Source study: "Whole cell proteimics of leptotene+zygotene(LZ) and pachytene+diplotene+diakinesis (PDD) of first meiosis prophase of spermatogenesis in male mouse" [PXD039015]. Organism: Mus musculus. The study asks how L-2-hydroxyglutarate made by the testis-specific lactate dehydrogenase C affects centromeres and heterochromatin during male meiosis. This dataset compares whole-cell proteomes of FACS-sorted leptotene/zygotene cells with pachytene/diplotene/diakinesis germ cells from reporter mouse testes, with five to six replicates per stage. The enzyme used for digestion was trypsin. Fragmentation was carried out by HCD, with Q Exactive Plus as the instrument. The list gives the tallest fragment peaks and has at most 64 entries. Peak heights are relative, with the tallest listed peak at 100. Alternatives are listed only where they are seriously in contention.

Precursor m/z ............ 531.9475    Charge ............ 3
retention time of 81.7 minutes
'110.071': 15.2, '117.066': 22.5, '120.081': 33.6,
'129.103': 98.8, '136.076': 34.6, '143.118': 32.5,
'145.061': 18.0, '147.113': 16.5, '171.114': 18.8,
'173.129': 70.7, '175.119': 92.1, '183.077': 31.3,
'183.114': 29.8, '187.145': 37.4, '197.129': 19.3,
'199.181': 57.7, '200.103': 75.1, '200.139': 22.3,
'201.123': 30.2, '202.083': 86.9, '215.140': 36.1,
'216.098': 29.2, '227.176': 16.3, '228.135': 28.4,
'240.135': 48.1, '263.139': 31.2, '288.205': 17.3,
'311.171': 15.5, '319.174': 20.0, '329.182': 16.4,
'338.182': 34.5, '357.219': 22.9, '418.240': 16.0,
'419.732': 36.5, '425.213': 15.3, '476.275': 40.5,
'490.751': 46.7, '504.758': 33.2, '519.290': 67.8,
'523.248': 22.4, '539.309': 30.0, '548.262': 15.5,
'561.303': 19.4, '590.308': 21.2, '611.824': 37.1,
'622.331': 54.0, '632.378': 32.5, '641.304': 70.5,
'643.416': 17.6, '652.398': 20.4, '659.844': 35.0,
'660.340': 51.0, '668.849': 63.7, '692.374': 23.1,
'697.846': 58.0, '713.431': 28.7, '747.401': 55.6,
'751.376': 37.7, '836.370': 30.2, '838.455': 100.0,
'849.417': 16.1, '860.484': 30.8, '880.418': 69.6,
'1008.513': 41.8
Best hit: GSLNTLKEEGNLYR
Chance of being right: 99%
Formula: C68H112N20O24 | Calculated mass: 1592.8158 Da | Precursor error: +3.0 ppm | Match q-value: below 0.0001 | Source protein: Protein misato homolog 1 (Msto1, Q2YDW2) | Location: 74-87 | Protein's organism: Mus musculus | Measured neutral mass: 1592.821 Da
Matched peaks: 175.119 [y1], 880.418 [y7], 668.849 [y11++], 622.331 [y5], 660.340 [y11-NH3++], 240.135 [b3-H2O], 1008.513 [y8], 751.376 [y6], 611.824 [y10++], 659.844 [y11-H2O++], 136.076 [immonium Y], 338.182 [y2], 504.758 [y8++], 117.066 [a2], 561.303 [y9++], 145.061 [b2], 329.182 [internal LNT], 311.171 [internal LNT-H2O]